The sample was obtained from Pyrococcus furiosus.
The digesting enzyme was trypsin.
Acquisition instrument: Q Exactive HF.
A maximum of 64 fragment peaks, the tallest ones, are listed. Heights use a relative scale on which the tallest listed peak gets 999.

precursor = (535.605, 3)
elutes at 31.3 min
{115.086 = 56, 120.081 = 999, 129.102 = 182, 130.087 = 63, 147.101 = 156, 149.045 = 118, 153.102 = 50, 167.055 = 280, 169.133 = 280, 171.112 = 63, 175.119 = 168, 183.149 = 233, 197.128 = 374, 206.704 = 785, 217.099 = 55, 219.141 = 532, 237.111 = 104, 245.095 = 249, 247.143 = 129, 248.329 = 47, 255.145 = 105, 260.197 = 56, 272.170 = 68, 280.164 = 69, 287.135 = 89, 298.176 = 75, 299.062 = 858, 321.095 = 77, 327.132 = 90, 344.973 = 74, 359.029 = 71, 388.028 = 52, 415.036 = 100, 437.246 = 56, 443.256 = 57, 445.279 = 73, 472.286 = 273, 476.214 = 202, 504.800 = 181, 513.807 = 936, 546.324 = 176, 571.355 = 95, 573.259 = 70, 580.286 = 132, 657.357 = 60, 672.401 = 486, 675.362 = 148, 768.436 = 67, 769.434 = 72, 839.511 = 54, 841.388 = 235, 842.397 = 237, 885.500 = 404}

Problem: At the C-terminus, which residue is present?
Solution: Lysine, symbol K.

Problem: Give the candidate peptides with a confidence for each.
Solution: FVNDPM[+15.9949]PLETGGALK, 99%

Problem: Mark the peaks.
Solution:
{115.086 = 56 [?], 120.081 = 999 [imm F], 129.102 = 182 [y1-H2O], 130.087 = 63 [y1-NH3], 147.101 = 156 [?], 149.045 = 118 [?], 153.102 = 50 [?], 167.055 = 280 [?], 169.133 = 280 [?], 171.112 = 63 [?], 175.119 = 168 [?], 183.149 = 233 [?], 197.128 = 374 [?], 206.704 = 785 [?], 217.099 = 55 [?], 219.141 = 532 [?], 237.111 = 104 [?], 245.095 = 249 [?], 247.143 = 129 [b2], 248.329 = 47 [?], 255.145 = 105 [?], 260.197 = 56 [y2], 272.170 = 68 [?], 280.164 = 69 [?], 287.135 = 89 [int TGGA], 298.176 = 75 [?], 299.062 = 858 [?], 321.095 = 77 [?], 327.132 = 90 [int NDP], 344.973 = 74 [?], 359.029 = 71 [?], 388.028 = 52 [?], 415.036 = 100 [?], 437.246 = 56 [?], 443.256 = 57 [y9^2], 445.279 = 73 [y5], 472.286 = 273 [?], 476.214 = 202 [b4], 504.800 = 181 [?], 513.807 = 936 [?], 546.324 = 176 [y6], 571.355 = 95 [?], 573.259 = 70 [b5], 580.286 = 132 [?], 657.357 = 60 [y7-H2O], 672.401 = 486 [?], 675.362 = 148 [y7], 768.436 = 67 [?], 769.434 = 72 [?], 839.511 = 54 [?], 841.388 = 235 [?], 842.397 = 237 [?], 885.500 = 404 [y9]}